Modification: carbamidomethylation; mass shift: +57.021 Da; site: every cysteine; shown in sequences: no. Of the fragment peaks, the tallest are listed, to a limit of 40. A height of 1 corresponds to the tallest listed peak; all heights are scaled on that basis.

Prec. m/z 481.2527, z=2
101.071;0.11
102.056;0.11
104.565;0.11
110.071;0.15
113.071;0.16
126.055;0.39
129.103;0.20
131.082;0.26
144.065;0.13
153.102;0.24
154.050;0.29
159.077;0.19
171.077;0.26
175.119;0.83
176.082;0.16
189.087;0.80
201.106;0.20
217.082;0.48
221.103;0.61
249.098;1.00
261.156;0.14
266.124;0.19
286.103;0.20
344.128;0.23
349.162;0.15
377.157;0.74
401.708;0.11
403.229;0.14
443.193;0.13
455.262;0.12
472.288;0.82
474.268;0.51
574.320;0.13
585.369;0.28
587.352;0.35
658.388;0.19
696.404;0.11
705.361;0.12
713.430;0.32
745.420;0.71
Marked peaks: {"175.12": "y1", "403.23": "y3", "474.27": "y4", "587.35": "y5", "658.39": "y6", "745.42": "y7", "217.08": "b2", "286.10": "b3-H2O", "189.09": "a2", "102.06": "E immonium"}
Assignment: SESALALDR (confident)
Modifications: none; Formula: C39H68N12O16; Calculated monoisotopic mass: 960.4876 Da; Precursor error: +3.3 ppm; Share of listed intensity explained: 35%; Backbone bonds with an ion: 6 of 8; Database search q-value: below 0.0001; From protein: Glutathione hydrolase proenzyme (ggt_1, A0ABR4RG73); Residues: 338-346; Neutral mass: 960.491 Da

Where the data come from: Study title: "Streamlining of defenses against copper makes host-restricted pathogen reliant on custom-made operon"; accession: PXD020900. Organism of origin: Bordetella bronchiseptica. The sample: material: cells; medium: Stainer-Scholte medium. Enzyme: trypsin. Instrument = Q Exactive.